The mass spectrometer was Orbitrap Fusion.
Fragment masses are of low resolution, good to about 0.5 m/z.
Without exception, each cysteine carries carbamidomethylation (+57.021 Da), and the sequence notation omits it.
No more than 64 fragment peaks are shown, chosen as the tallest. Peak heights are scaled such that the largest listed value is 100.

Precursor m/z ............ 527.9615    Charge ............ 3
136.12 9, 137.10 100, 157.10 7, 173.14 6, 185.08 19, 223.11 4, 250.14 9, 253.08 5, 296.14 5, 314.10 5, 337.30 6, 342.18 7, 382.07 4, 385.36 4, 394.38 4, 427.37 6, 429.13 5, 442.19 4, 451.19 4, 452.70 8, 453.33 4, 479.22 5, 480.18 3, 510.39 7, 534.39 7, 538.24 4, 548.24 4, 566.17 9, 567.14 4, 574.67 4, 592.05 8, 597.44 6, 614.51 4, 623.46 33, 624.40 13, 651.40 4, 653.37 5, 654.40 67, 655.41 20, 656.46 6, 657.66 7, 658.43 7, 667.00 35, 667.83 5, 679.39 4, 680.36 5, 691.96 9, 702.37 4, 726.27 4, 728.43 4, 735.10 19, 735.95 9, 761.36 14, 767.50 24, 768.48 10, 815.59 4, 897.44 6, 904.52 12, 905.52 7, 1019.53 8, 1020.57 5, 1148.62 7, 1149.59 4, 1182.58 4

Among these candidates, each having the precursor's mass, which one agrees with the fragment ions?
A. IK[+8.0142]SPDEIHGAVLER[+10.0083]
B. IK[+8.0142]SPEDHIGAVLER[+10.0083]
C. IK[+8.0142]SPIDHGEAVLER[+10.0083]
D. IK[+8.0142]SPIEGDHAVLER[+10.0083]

B
In terms of matched b and y ions, the counts are 15 for A, 19 for B, 14 for C and 13 for D.

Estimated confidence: high
Matched peaks: 185.08 y1+; 314.10 y2+; 427.37 y3+; 597.44 y5+; 654.40 y6+; 767.50 y7+; 904.52 y8+; 452.70 y8++; 1019.53 y9+; 510.39 y9++; 1148.62 y10+; 623.46 y11++; 667.00 y12++; 735.10 y13++; 250.14 b2+; 337.30 b3+; 296.14 y2-H2O+; 655.41 y6+ M+1; 768.48 y7+ M+1; 905.52 y8+ M+1; 1020.57 y9+ M+1; 1149.59 y10+ M+1